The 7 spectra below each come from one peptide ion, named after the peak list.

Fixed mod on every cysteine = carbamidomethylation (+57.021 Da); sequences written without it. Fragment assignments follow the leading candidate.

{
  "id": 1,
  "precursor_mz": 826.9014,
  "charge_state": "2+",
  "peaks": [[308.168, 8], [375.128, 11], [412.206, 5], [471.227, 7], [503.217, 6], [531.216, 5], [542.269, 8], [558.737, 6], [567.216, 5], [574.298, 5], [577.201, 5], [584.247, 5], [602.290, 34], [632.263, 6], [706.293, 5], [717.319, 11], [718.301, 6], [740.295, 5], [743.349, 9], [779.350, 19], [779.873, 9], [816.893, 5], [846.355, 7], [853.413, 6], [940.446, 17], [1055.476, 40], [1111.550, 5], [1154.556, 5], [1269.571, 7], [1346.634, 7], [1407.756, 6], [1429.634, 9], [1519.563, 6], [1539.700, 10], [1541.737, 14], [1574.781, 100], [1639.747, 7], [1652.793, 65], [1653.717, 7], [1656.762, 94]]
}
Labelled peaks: 308.17 is b3, 471.23 is b4, 542.27 is b5, 1111.55 is y9, 1346.63 is b12-NH3, 1539.70 is y13, 1652.79 is p
Leading candidate: LGHYATQLQSTYDR
Chance of being right: 0.90
Protein: Signal transducer and activator of transcription 5B (Stat5b, P42232); Protein positions: 87-100; Precursor neutral mass: 1651.788 Da

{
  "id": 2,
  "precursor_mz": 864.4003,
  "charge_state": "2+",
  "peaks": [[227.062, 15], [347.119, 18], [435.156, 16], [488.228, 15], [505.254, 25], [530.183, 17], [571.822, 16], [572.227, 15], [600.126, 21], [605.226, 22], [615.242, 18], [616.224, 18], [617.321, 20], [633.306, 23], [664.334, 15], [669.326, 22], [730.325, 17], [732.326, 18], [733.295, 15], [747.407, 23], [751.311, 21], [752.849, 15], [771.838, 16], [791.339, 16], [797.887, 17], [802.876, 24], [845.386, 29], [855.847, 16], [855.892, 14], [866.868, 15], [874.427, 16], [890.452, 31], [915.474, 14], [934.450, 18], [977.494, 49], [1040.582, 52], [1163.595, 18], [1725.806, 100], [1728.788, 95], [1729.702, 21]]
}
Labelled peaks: 488.23 is y4-NH3, 505.25 is y4, 669.33 is y13 2+, 733.30 is b8-H2O, 751.31 is b8, 855.89 is p-NH3 2+, 890.45 is y8, 977.49 is y9, 1163.60 is y11
Leading candidate: STDSSSSVSGSLQQETK
Chance of being right: 0.90
Protein: Caspase activity and apoptosis inhibitor 1 (Caap1, Q8VDY9); Protein positions: 68-84; Precursor neutral mass: 1726.786 Da

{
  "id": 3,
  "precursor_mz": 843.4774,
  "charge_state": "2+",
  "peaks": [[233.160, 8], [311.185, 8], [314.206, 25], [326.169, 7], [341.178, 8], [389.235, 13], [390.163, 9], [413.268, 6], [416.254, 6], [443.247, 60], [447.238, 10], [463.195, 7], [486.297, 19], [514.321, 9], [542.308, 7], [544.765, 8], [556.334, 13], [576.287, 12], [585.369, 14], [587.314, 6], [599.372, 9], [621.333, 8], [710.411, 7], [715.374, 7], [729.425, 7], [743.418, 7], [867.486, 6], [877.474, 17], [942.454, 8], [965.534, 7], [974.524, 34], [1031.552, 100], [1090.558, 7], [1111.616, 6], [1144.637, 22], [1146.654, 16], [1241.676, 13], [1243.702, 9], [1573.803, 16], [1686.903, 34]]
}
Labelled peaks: 314.21 is b3, 390.16 is PYE internal, 443.25 is b4, 514.32 is a5, 542.31 is b5, 585.37 is y5, 877.47 is y7, 974.52 is y8, 1031.55 is y9, 1144.64 is y10, 1243.70 is y11
Leading candidate: TLVEVLGPYEPLLSR
Chance of being right: 0.99
Protein: Reticulophagy regulator 3 (Retreg3, Q9CQV4); Protein positions: 41-55; Precursor neutral mass: 1684.940 Da

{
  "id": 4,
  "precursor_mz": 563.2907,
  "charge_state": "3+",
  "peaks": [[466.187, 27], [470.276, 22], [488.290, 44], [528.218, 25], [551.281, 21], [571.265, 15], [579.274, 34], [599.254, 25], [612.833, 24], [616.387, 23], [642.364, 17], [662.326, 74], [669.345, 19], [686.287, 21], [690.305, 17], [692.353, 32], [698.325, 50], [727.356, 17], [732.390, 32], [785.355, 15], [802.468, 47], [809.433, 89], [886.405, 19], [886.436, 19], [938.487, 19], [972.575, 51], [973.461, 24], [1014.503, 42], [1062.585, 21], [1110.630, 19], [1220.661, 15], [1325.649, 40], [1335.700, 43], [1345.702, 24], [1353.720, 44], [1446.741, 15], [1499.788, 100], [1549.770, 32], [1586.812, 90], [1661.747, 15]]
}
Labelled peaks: 488.29 is y4, 528.22 is FQDH internal, 612.83 is y10 2+, 616.39 is y5, 802.47 is y6, 886.41 is b8, 972.58 is y8, 1335.70 is y11-NH3, 1499.79 is y12, 1586.81 is y13
Leading candidate: TSFQDHAVWKPLMK
Chance of being right: 0.99
Protein: Armadillo repeat-containing protein 8 (Armc8, Q9DBR3); Protein positions: 420-433; Precursor neutral mass: 1686.850 Da

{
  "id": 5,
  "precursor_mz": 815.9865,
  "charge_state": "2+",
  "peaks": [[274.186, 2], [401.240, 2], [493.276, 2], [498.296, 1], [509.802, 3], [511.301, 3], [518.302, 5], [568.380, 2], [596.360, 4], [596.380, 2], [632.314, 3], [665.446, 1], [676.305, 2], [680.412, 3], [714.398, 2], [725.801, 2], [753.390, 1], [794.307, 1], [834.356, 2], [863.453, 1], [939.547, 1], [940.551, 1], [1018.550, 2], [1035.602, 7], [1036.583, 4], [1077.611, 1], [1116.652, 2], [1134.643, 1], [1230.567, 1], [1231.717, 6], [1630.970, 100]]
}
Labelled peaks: 518.30 is y9 2+, 596.38 is b6, 680.41 is b13 2+, 1018.55 is y9-NH3, 1035.60 is y9, 1116.65 is y10-H2O, 1134.64 is y10, 1231.72 is b12, 1630.97 is p
Leading candidate: LSAKPVPPKPESKPR
Chance of being right: 0.90
Protein: High mobility group nucleosome-binding domain-containing protein 3 (Hmgn3, Q9DCB1); Protein positions: 30-44; Precursor neutral mass: 1629.958 Da

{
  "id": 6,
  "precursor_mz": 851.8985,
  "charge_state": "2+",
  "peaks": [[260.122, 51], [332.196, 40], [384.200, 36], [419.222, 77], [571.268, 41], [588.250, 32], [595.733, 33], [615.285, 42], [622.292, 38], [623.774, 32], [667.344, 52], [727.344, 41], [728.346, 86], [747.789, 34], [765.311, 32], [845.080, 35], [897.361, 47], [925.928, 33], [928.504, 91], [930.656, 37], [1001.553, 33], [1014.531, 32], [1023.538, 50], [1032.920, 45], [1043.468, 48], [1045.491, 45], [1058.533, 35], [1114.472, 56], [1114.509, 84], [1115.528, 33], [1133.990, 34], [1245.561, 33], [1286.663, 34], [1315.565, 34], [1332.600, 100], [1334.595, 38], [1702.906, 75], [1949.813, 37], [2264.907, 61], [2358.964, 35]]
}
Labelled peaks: 332.20 is y3, 419.22 is y4, 571.27 is b5-H2O, 667.34 is y6, 1043.47 is y9, 1114.51 is y10, 1245.56 is y11, 1315.57 is y12-NH3, 1332.60 is y12
Leading candidate: AWLSMANDFFTSANK
Chance of being right: 0.99
Protein: Coiled-coil domain-containing protein 141 (Ccdc141, E9Q8Q6); Protein positions: 350-364; Precursor neutral mass: 1701.782 Da

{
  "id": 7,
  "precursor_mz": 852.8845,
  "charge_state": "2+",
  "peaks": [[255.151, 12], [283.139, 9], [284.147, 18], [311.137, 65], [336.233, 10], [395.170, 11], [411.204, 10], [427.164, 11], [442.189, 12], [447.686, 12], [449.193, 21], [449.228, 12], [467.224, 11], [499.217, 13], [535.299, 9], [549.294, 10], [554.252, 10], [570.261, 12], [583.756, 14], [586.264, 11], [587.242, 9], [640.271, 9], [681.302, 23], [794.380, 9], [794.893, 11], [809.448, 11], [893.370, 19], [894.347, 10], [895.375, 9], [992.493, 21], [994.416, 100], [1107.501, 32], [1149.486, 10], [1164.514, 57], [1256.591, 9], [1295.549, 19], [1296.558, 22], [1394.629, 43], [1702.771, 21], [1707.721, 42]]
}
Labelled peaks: 283.14 is a2, 311.14 is b2, 449.19 is y4, 554.25 is y10 2+, 794.38 is b7-H2O, 893.37 is y8, 994.42 is y9, 1107.50 is y10, 1164.51 is y11, 1256.59 is b11, 1295.55 is y12, 1296.56 is y12 isotope, 1394.63 is y13
Leading candidate: YFVMGITSYGHGCGR
Chance of being right: 0.99
Protein: Transmembrane protease serine 12 (Tmprss12, Q3V0Q7); Protein positions: 270-284; Precursor neutral mass: 1703.754 Da

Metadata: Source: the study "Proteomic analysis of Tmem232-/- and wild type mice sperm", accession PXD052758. The sample material stems from Mus musculus. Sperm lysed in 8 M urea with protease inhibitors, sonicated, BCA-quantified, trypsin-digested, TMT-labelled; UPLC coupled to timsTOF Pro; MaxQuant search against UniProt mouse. Digestion protease: trypsin. Measured on timsTOF Pro. Note that fragments of known charge are reported as if singly charged.